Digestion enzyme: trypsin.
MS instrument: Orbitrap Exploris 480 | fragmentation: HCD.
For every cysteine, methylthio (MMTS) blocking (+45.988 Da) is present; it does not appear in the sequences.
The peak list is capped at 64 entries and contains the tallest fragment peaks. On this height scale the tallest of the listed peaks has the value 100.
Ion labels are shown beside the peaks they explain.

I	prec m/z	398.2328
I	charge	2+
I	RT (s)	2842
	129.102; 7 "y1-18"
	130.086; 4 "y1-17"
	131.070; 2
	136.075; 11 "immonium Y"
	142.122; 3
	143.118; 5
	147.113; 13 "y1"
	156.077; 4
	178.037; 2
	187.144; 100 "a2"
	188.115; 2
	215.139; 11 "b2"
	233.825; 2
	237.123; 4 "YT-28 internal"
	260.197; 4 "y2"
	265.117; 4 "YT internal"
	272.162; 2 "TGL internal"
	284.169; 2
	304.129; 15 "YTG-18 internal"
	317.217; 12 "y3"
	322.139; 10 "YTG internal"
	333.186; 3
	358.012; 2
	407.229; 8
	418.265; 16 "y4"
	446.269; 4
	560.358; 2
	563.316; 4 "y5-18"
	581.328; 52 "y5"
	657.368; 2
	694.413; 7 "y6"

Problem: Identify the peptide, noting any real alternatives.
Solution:
  TLYTGLK - near certain